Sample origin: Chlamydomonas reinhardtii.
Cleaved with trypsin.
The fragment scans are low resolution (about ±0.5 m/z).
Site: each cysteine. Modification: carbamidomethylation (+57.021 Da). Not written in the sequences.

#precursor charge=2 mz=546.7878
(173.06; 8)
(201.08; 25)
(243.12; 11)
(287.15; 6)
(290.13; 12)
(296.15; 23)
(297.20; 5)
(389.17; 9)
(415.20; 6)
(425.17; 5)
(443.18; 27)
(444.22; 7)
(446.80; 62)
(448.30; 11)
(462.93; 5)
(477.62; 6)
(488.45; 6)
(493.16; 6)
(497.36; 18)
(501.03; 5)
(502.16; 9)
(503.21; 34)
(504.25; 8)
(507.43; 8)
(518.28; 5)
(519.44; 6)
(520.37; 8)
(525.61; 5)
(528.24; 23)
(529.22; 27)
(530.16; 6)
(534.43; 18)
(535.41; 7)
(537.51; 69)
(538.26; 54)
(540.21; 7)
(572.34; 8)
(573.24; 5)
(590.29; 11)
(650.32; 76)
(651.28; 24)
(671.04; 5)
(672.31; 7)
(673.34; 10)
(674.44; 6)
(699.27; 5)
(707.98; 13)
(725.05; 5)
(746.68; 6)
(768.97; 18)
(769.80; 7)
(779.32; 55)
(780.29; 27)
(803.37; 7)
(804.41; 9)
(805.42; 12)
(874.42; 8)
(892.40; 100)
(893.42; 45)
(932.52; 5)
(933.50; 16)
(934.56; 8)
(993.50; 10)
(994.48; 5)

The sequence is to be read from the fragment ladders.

The precursor at m/z 546.7878, charge 2+, has a neutral mass of 1091.561 Da.

Starting from water plus a proton (19.018), the y series reads from the C-terminus:
y2 290.13: +271.11 = a gap, perhaps D + R
y3 389.17: +99.04 = V
y4 503.21: +114.04 = N
y5 650.32: +147.11 = F
y6 779.32: +129.00 = E
y7 892.40: +113.08 = L/I
y8 993.50: +101.10 = T
Remaining mass between the last y ion and MH+: 99.07 = V

From a start of one proton (1.007), the b ions read from the N-terminal end:
b2 201.08: +200.07 = a gap, perhaps A + E, or L/I + S, or T + V
b4 443.18: +242.10 = a gap, perhaps E + L/I, or K/Q + N
b5 590.29: +147.11 = F
b7 803.37: +213.08 = a gap, perhaps G + R, or N + V
From the final b ion to the full peptide (MH+, water subtracted): 271.19 = a gap, perhaps D + R

Combined: VTLEFNV[gap 271.11]. These steps give only the mass of each gap. Leu and Ile weigh the same, so both are written L.

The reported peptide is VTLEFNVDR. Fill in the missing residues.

The gap of 271.11 is DR, calculated 271.128.
The whole peptide comes to 1091.561 Da, against 1091.561 measured.

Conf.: firm
Identified fragments:
- a2, 173.06
- b2, 201.08
- y4-H2O^2, 243.12
- y2, 290.13
- b3-H2O, 296.15
- y3, 389.17
- a4, 415.20
- b4-H2O, 425.17
- b4, 443.18
- b4 iso1, 444.22
- y7^2, 446.80
- y8^2, 497.36
- y4, 503.21
- y4 iso1, 504.25
- precursor-H2O^2, 537.51
- b5-H2O, 572.34
- b5, 590.29
- y5, 650.32
- y5 iso1, 651.28
- y6, 779.32
- y6 iso1, 780.29
- b7, 803.37
- y7-H2O, 874.42
- y7, 892.40
- y7 iso1, 893.42
- y8, 993.50
- y8 iso1, 994.48